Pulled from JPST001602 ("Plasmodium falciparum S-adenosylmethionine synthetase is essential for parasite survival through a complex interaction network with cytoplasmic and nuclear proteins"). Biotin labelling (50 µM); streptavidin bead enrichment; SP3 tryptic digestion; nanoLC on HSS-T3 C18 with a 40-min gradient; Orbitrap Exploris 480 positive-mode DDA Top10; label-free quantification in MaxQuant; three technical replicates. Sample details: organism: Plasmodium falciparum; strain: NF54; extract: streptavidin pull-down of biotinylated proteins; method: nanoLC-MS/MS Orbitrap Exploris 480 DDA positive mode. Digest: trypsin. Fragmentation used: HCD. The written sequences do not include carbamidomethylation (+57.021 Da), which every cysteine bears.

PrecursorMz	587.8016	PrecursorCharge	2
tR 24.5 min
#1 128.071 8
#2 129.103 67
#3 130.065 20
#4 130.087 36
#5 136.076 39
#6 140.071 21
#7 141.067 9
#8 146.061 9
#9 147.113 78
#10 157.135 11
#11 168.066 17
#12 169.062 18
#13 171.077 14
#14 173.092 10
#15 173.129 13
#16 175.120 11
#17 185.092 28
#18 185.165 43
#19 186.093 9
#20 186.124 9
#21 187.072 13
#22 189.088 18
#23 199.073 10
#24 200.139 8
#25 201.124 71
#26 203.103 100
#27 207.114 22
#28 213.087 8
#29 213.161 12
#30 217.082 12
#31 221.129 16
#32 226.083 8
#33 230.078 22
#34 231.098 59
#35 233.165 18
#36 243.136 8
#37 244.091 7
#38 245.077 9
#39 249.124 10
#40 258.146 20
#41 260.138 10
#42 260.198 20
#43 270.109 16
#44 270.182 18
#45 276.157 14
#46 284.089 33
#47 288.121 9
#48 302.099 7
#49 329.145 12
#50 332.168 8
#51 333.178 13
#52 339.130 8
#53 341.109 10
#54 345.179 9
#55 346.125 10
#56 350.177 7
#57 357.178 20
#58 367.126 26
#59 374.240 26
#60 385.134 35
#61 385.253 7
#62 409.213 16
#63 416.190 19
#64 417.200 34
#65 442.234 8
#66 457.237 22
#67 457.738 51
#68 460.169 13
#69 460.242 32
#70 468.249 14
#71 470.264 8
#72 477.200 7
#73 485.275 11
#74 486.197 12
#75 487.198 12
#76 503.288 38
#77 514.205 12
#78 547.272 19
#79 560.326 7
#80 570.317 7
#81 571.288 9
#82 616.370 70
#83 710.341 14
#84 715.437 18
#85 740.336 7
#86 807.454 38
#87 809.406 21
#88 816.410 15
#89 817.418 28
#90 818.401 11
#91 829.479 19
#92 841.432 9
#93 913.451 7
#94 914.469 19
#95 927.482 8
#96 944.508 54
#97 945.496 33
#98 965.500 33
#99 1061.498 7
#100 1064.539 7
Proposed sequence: TEDNVIENLK
Est. probability: 99%
Close rivals: none
PTMs: none
Calculated mass: 1173.5877 Da
Precursor mass error: +0.8 ppm
Explained intensity: 34%
Backbone bonds with an ion: 8 of 9
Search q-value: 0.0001
Precursor neutral mass: 1173.589 Da
Residues whose order the peaks leave open: T1-E2
Annotated peaks:
147.113  y1
260.198  y2
374.240  y3
503.288  y4
616.370  y5
715.437  y6
829.479  y7
944.508  y8
231.098  b2
346.125  b3
460.169  b4
129.103  y1-18
130.087  y1-17
485.275  y4-18
927.482  y8-17
213.087  b2-18
203.103  a2
329.145  int(DNV)
357.178  int(IEN)
442.234  int(DNVI)
470.264  int(IENL)